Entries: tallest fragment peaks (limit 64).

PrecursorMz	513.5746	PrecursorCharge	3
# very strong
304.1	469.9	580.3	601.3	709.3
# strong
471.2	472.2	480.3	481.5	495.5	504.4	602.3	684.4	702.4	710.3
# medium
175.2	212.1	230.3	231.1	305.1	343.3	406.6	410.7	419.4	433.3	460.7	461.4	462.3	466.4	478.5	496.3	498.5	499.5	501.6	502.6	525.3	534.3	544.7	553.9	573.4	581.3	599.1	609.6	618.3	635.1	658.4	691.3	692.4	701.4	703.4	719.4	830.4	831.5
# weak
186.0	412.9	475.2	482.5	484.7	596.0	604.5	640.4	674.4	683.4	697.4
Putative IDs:
* [+57.0215]-REEETKEFEER: medium, 75%
Measured neutral mass: 1537.702 Da
Ions assigned: {"y7^2": 469.9, "b4": 601.3, "y5": 709.3, "y4": 580.3, "y2": 304.1, "b5": 702.4, "b7^2": 480.3, "b7-H2O^2": 471.2, "y5+i": 710.3, "b4+i": 602.3, "b9^2": 618.3, "y5-H2O": 691.3, "b6": 830.4, "y4+i": 581.3, "y6^2": 419.4, "y3": 433.3, "b5+i": 703.4, "y9^2": 599.1, "b8^2": 553.9, "y5-H2O+i": 692.4, "y8^2": 534.3, "y8-H2O^2": 525.3, "y1": 175.2, "b2": 343.3}

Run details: Organism of origin: Staphylococcus aureus subsp. aureus str. Newman. Sample details: strain: Newman; material: cells; medium: chemically defined medium without methionine; treatment: methionine addition after methionine deprivation; dose: 10 mM methionine; time: 60 min after methionine addition; method: Orbitrap Elite, label-free. Protease for the digest: trypsin. Ion dissociation was performed by CID. Low-resolution MS/MS; allow 0.5 m/z on fragment masses.